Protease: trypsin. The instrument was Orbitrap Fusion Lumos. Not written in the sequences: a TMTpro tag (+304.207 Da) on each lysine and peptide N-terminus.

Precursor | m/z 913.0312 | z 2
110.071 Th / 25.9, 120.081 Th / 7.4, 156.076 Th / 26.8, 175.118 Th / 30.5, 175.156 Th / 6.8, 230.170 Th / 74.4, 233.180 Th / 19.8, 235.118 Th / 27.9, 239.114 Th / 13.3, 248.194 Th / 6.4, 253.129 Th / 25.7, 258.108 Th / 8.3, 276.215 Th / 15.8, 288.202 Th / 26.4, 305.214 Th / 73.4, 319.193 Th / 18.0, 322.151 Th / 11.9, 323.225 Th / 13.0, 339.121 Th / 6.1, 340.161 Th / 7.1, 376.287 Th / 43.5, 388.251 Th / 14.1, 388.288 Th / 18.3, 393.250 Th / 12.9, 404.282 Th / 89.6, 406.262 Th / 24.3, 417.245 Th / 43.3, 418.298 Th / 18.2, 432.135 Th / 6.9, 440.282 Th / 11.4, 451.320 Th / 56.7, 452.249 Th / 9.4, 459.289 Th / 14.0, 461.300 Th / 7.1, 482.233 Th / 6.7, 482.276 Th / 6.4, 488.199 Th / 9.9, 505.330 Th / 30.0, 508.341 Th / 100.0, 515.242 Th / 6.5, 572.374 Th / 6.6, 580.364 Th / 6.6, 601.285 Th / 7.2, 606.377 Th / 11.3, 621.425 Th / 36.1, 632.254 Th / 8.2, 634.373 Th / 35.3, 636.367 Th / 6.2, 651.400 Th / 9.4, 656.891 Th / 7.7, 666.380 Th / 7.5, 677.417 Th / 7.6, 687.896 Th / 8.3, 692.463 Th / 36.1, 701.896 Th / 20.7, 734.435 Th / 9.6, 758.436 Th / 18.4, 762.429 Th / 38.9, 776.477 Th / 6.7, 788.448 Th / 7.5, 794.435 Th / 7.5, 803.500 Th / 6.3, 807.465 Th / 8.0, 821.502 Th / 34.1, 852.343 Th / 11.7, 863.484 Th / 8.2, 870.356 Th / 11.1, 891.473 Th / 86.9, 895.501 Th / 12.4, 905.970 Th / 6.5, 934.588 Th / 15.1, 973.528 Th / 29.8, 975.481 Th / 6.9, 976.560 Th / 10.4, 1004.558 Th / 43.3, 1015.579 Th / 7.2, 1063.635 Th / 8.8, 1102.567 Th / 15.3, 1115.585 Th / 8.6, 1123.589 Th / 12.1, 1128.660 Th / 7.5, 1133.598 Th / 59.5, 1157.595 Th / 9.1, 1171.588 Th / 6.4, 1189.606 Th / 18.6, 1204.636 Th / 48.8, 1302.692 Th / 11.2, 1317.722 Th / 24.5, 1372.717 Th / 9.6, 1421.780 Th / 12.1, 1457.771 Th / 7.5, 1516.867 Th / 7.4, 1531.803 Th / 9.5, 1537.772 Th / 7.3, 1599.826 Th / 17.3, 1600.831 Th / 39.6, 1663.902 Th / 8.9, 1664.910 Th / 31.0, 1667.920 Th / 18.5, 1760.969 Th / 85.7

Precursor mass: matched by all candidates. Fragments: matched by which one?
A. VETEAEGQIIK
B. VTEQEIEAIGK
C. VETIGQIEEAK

B, i.e. VTEQEIEAIGK.

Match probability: 0.99
Fragment annotation: {"y1+ +K": 451.320, "y2+ +G": 508.341, "y3+ +I": 621.425, "y4+ +A": 692.463, "y5+ +E": 821.502, "y6+ +I": 934.588, "y7+ +E": 1063.635, "y10+ +TEQ": 1421.780, "b1+ +V": 404.282, "b2+ +T": 505.330, "b3+ +E": 634.373, "b4+ +Q": 762.429, "b5+ +E": 891.473, "b6+ +I": 1004.558, "b7+ +E": 1133.598, "b8+ +A": 1204.636, "b9+ +I": 1317.722, "y5-H2O+": 803.500, "y6-NH3++": 459.289, "b7-H2O+": 1115.585, "a1+": 376.287, "a3+": 606.377, "a4+": 734.435, "a5+": 863.484, "a6+": 976.560, "int EQ": 258.108, "int TEQE": 488.199, "intact tag": 305.214}